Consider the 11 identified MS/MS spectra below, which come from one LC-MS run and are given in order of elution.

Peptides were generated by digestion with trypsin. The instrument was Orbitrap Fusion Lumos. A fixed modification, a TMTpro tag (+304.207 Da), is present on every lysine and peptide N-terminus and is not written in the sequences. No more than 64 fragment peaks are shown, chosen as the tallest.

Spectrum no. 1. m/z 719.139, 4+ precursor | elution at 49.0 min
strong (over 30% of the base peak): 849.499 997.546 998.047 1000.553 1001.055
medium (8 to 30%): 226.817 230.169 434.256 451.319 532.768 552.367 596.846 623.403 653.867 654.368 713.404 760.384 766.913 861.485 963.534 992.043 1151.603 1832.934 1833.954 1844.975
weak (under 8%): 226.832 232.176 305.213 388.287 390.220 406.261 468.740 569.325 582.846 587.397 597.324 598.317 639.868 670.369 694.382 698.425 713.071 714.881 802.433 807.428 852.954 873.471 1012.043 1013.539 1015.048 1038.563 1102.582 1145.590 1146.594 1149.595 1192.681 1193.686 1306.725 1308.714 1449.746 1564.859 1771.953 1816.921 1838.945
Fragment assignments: 802.433: y7; 873.471: y8 +A; 1102.582: y10 +QT; 569.325: b2 +YT; 670.369: b3 +T; 807.428: b4 +H; 468.740: b5++ +E; 532.768: b6++ +Q; 1771.953: b9 +FKQ; 714.881: precursor-NH3++++; 305.213: cleaved tag
Proposed sequence: YTTHEQFKQQTAESQAVIR [90%]
Share of listed intensity explained: 8%
Backbone bonds with an ion: 8 of 18
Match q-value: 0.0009
Probably co-isolated: EYYKNPEATK/3 at m/z 719.08, with 451.319: y1; 552.367: y2; 623.403: y3; 760.384: b3; 849.499: y5; 963.534: y6; 1192.681: b4; 1306.725: b5

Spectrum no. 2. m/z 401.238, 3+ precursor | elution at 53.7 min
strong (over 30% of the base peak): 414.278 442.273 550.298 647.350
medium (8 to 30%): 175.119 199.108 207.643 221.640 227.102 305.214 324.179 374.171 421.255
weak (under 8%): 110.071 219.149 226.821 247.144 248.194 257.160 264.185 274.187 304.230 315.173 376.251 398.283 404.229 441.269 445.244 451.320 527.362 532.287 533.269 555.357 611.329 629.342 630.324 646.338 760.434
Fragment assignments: 175.119: y1 +R; 274.187: y2 +V; 421.255: y3 +F; 550.298: y4 +E; 647.350: y5 +P; 324.179: y5++; 760.434: y6 +I; 442.273: b1 +H; 221.640: b1++; 555.357: b2 +I; 257.160: y2-NH3; 404.229: y3-NH3; 532.287: y4-H2O; 533.269: y4-NH3; 629.342: y5-H2O; 630.324: y5-NH3; 315.173: y5-H2O++; 414.278: a1; 527.362: a2; 199.108: int. PE-CO; 219.149: int. FV-CO; 227.102: int. PE; 247.144: int. FV; 374.171: int. PEF; 110.071: imm. H; 305.214: cleaved tag
Proposed sequence: HIPEFVR [99%]
Share of listed intensity explained: 89%
Backbone bonds with an ion: 6 of 6
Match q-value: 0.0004

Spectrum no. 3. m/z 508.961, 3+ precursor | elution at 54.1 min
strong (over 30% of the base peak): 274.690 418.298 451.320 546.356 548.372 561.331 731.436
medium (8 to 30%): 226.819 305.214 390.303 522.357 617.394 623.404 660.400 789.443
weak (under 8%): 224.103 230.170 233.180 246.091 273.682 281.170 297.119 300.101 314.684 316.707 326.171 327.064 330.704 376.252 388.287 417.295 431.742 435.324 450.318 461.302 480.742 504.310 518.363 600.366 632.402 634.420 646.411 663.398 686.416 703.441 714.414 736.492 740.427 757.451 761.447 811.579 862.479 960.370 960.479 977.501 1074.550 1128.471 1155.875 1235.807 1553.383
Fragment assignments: 451.320: y1 +K; 548.372: y2 +P; 274.690: y2++; 663.398: y3 +D; 418.298: b1 +I; 546.356: b2 +Q; 617.394: b3 +A; 731.436: b4 +N; 862.479: b5 +M; 977.501: b6 +D; 1074.550: b7 +P; 600.366: b3-NH3; 714.414: b4-NH3; 960.479: b6-NH3; 390.303: a1; 518.363: a2; 703.441: a4; 246.091: int. NM; 305.214: cleaved tag
Proposed sequence: IQANMDPK [99%]
Share of listed intensity explained: 64%
Backbone bonds with an ion: 7 of 7
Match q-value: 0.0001

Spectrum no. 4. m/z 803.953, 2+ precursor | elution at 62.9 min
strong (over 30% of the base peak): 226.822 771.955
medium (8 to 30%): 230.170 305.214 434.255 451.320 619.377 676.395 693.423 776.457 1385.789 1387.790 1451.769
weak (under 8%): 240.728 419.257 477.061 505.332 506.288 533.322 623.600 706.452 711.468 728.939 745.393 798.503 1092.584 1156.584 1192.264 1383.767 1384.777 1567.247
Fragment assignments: 451.320: y1 +K; 711.468: y3 +FI; 798.503: y4 +S; 434.255: b1 +E; 533.322: b2 +V; 1156.584: b7; 1092.584: b7-CH4SO; 505.332: a2; 771.955: precursor-CH4SO++; 305.214: cleaved tag
Proposed sequence: EVM[Oxidation]ESFIK [90%]
Share of listed intensity explained: 35%
Backbone bonds with an ion: 5 of 7
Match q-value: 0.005

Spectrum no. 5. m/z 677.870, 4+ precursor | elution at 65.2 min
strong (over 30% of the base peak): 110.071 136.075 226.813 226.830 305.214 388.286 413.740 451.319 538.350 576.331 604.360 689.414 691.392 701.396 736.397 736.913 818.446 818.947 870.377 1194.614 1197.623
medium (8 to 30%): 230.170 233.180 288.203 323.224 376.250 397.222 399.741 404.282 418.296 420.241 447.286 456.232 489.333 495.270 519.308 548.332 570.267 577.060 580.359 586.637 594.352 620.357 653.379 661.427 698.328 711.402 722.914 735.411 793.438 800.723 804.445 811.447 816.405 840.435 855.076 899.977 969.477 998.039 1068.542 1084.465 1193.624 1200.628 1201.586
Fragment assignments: 451.319: y1 +K; 538.350: y2 +S; 653.379: y3 +D; 811.447: y5 +GT; 376.250: b1 +A; 489.333: b2 +L; 604.360: b3 +D; 691.392: b4 +S; 969.477: b6 +YD; 701.396: b7++ +K; 736.913: b8++ +A; 818.446: b9++ +Y; 899.977: b10++ +Y; 793.438: y5-H2O; 397.222: y5-H2O++; 711.402: int. YDK; 136.075: imm. Y; 305.214: cleaved tag; 818.947: b9++ iso1
Proposed sequence: ALDSYDKAYYVGTDSK [99%]
Share of listed intensity explained: 41%
Backbone bonds with an ion: 13 of 15
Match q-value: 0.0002

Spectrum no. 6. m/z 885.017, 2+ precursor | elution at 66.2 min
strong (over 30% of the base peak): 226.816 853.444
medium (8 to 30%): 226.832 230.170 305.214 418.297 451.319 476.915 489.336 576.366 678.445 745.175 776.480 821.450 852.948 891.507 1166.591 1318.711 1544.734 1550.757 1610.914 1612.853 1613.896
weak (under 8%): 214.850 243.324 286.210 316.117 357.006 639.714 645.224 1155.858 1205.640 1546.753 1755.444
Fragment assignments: 451.319: y1 +K; 678.445: y3 +NI; 418.297: b1 +L; 489.336: b2 +A; 576.366: b3 +S; 776.480: b5 +VT; 891.507: b6 +D; 1205.640: b9 +AEN; 1318.711: b10 +I; 305.214: cleaved tag
Proposed sequence: LASVTDAENIK [99%]
Share of listed intensity explained: 27%
Backbone bonds with an ion: 8 of 10
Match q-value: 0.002

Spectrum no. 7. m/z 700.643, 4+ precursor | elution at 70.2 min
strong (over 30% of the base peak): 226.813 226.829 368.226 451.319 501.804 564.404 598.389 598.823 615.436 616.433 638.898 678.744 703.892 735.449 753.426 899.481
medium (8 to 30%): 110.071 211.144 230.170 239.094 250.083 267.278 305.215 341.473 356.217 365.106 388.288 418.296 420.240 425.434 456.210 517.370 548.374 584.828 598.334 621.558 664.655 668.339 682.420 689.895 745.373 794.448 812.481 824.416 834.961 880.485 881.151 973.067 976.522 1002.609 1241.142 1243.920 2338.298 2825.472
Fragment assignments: 451.319: y1 +K; 598.389: y2 +F; 735.449: y3 +H; 368.226: y3++; 1002.609: y6 +PGL; 501.804: y6++; 420.240: b1 +D; 598.823: b5++; 703.892: b7++ +PL; 753.426: b8++ +V; 834.961: b9++ +Y; 899.481: b10++ +E; 976.522: b12++ +PG; 211.144: int. PL; 110.071: imm. H; 305.215: cleaved tag
Proposed sequence: DDDNKPLVYEPGLHFK [99%]
Share of listed intensity explained: 46%
Backbone bonds with an ion: 10 of 15
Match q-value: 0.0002

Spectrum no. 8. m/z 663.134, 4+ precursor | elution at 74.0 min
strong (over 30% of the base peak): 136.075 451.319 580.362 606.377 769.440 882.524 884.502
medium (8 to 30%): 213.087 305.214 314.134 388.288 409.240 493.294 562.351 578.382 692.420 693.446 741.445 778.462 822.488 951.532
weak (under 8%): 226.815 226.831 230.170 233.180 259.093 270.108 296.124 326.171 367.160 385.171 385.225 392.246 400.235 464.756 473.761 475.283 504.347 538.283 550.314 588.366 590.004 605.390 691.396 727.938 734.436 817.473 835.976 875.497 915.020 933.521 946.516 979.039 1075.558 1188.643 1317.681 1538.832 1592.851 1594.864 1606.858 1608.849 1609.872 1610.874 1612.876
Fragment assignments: 451.319: y1 +K; 580.362: y2 +E; 693.446: y3 +L; 822.488: y4 +E; 951.532: y5 +E; 692.420: y6++ +K; 727.938: y7++ +A; 778.462: y8++ +T; 835.976: y9++ +D; 884.502: y10++ +P; 590.004: y10+++; 392.246: b1 +S; 493.294: b2 +T; 606.377: b3 +L; 769.440: b4 +Y; 882.524: b5 +L; 979.039: b12++; 562.351: y2-H2O; 933.521: y5-H2O; 875.497: y10-H2O++; 475.283: b2-H2O; 588.366: b3-H2O; 578.382: a3; 741.445: a4; 213.087: int. PD; 259.093: int. EE; 296.124: int. PDT-H2O; 314.134: int. PDT; 326.171: int. LPD; 385.171: int. PDTA; 504.347: int. AK; 605.390: int. TAK; 691.396: int. KEE; 734.436: int. TAKE; 817.473: int. PDTAK; 946.516: int. PDTAKE; 136.075: imm. Y; 305.214: cleaved tag
Proposed sequence: STLYLPDTAKEELEK [99%]
Share of listed intensity explained: 84%
Backbone bonds with an ion: 14 of 14
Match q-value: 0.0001

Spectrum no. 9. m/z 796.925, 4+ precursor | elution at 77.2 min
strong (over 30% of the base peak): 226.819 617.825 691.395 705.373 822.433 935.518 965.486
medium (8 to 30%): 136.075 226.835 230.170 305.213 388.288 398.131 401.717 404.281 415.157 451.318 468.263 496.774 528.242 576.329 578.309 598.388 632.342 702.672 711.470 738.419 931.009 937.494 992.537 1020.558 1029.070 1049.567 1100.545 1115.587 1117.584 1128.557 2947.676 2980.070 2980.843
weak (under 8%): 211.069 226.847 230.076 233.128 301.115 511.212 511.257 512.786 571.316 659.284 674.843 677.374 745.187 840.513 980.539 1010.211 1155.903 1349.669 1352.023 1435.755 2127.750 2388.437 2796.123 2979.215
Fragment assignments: 451.318: y1 +K; 598.388: y2 +F; 711.470: y3 +L; 840.513: y4 +E; 931.009: y10++; 980.539: y11++ +V; 1029.070: y12++ +P; 404.281: b1 +V; 576.329: b3 +GD; 705.373: b4 +E; 965.486: b6 +PY; 1128.557: b7 +Y; 1020.558: y12-NH3++; 677.374: a4; 937.494: a6; 136.075: imm. Y; 305.213: cleaved tag
Proposed sequence: VGDEPYYPVNDNKNMELFK [99%]
Share of listed intensity explained: 37%
Backbone bonds with an ion: 11 of 18
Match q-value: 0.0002

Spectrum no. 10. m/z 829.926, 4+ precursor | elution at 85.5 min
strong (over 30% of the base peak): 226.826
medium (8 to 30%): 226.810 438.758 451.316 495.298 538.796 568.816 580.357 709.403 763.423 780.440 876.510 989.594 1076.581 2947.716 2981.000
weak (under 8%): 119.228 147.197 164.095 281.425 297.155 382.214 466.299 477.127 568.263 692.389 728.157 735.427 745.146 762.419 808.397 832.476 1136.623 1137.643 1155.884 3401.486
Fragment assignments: 451.316: y1 +K; 580.357: y2 +E; 709.403: y3 +E; 780.440: y4 +A; 1076.581: y7 +PAQ; 538.796: y7++; 692.389: b4; 763.423: b5 +A; 876.510: b6 +L; 989.594: b7 +I; 1136.623: b8 +M[Oxidation]; 762.419: y4-H2O; 382.214: y4-NH3++; 735.427: a5; 297.155: int. PAQ
Proposed sequence: TQTGALIM[Oxidation]IFDSADGAADAAPAQAEEK [90%]
Share of listed intensity explained: 43%
Backbone bonds with an ion: 10 of 26
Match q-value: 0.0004

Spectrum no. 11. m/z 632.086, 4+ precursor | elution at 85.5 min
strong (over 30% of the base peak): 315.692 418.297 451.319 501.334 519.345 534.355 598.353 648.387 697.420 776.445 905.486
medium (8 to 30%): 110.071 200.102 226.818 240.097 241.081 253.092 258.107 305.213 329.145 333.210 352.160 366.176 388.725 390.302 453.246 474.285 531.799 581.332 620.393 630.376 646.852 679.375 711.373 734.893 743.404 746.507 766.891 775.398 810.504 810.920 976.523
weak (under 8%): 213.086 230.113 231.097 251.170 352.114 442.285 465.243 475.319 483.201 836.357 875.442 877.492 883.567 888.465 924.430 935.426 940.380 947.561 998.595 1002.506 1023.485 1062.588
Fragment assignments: 451.319: y1 +K; 598.353: y2 +M[Oxidation]; 697.420: y3 +V; 810.504: y4 +L; 947.561: y5 +H; 474.285: y5++; 1062.588: y6 +D; 531.799: y6++; 581.332: y7++ +V; 646.852: y8++ +M; 711.373: y9++ +E; 775.398: y10++ +Q; 810.920: y11++ +A; 875.442: y12++ +E; 418.297: b1 +I; 519.345: b2 +T; 648.387: b3 +E; 776.445: b4 +Q; 905.486: b5 +E; 976.523: b6 +A; 534.355: y2-CH4SO; 746.507: y4-CH4SO; 883.567: y5-CH4SO; 442.285: y5-CH4SO++; 998.595: y6-CH4SO; 679.375: y9-CH4SO++; 743.404: y10-CH4SO++; 766.891: y10-NH3++; 501.334: b2-H2O; 630.376: b3-H2O; 888.465: b5-NH3; 390.302: a1; 620.393: a3; 877.492: a5; 200.102: int. AQ; 213.086: int. TE-H2O; 230.113: int. EQ-CO; 231.097: int. TE; 240.097: int. EQ-H2O; 253.092: int. DH; 258.107: int. EQ; 329.145: int. QEA; 352.160: int. VDH; 366.176: int. DHL; 465.243: int. VDHL; 483.201: int. MVDH; 110.071: imm. H; 305.213: cleaved tag
Proposed sequence: ITEQEAQEMVDHLVM[Oxidation]K [99%]
Share of listed intensity explained: 85%
Backbone bonds with an ion: 15 of 15
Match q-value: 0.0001